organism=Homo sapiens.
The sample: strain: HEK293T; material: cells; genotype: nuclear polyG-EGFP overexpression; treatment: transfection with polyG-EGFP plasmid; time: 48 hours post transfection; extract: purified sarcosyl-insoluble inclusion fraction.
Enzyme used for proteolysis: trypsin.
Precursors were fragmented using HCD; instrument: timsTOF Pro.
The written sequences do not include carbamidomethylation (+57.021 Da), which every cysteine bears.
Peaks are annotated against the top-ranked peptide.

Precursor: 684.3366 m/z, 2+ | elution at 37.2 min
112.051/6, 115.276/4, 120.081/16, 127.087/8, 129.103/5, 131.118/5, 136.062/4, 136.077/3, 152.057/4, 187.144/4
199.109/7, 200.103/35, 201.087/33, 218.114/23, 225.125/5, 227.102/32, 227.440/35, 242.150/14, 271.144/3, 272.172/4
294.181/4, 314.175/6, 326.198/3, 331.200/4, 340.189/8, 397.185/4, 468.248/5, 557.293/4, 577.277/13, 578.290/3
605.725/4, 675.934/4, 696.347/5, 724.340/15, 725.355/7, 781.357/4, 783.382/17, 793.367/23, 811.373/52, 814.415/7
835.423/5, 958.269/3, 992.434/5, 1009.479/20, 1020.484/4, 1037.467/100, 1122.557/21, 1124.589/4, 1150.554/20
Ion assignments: Imm-F at 120.081, int. PE-CO at 199.109, y2-H2O at 200.103, y2-NH3 at 201.087, y2 at 218.114, int. PE at 227.102, int. LQ at 242.150, y3-NH3 at 314.175, y3 at 331.200, int. PEL at 340.189, b7-H2O 2+ at 397.185, int. PELQ at 468.248, y5 at 557.293, b5 at 577.277, a6 at 696.347, b6 at 724.340, a7 at 783.382, b7-H2O at 793.367, b7 at 811.373, a9 at 1009.479, b9 at 1037.467, a10 at 1122.557, b10 at 1150.554
Matches: {"RFGSEFSPELQA": "fairly high, 90%"}
Modifications: none | Elemental formula: C61H90N16O20 | Matched intensity: 76% | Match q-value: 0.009 | Measured neutral mass: 1366.659 Da | Peptide ends: one end was not made by the enzyme | Residues the ladder does not order: R1-E5, P8-E9, Q11-A12